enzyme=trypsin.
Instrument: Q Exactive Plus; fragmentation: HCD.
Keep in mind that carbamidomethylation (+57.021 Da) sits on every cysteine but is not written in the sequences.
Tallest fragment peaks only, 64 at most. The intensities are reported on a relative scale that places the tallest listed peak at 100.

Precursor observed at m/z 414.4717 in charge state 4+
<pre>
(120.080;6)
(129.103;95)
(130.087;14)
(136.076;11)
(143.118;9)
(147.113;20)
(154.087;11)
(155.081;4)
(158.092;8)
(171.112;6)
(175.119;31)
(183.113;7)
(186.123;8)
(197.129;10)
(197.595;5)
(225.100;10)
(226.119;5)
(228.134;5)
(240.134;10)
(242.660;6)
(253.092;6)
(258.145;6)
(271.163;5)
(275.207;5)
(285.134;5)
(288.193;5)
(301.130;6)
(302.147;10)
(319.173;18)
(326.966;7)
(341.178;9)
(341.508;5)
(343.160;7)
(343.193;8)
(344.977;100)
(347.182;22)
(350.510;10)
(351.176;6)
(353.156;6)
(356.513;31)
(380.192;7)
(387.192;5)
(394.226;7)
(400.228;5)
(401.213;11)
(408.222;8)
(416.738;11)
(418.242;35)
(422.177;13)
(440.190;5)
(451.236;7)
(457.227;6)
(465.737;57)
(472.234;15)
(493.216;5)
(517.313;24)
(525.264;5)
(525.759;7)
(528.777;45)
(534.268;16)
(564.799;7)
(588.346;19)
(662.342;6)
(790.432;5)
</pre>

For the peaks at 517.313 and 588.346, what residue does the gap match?
Peak-to-peak difference 71.033; matches alanine (A), residue mass 71.037.

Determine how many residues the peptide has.
Peptide length = 14 residues.

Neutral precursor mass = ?
1653.858 Da. Working: subtract the proton mass 1.00728 from the m/z, then multiply by 4.

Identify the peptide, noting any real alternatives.
RRVEHHDHAVVSGR (prob. 0.99)

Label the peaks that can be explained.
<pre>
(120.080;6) none
(129.103;95) none
(130.087;14) none
(136.076;11) none
(143.118;9) none
(147.113;20) none
(154.087;11) none
(155.081;4) none
(158.092;8) y1-NH3
(171.112;6) none
(175.119;31) y1
(183.113;7) none
(186.123;8) none
(197.129;10) none
(197.595;5) none
(225.100;10) none
(226.119;5) none
(228.134;5) none
(240.134;10) none
(242.660;6) none
(253.092;6) none
(258.145;6) none
(271.163;5) b4^2+
(275.207;5) none
(285.134;5) none
(288.193;5) none
(301.130;6) none
(302.147;10) y3-NH3
(319.173;18) y3
(326.966;7) none
(341.178;9) none
(341.508;5) none
(343.160;7) none
(343.193;8) none
(344.977;100) none
(347.182;22) none
(350.510;10) none
(351.176;6) none
(353.156;6) none
(356.513;31) b8^3+
(380.192;7) b9^3+
(387.192;5) none
(394.226;7) none
(400.228;5) y4-H2O
(401.213;11) y4-NH3
(408.222;8) b6^2+
(416.738;11) none
(418.242;35) y4
(422.177;13) none
(440.190;5) none
(451.236;7) none
(457.227;6) b7-NH3^2+
(465.737;57) b7^2+
(472.234;15) none
(493.216;5) none
(517.313;24) y5
(525.264;5) b8-H2O^2+
(525.759;7) b8-NH3^2+
(528.777;45) none
(534.268;16) b8^2+
(564.799;7) none
(588.346;19) y6
(662.342;6) none
(790.432;5) none
</pre>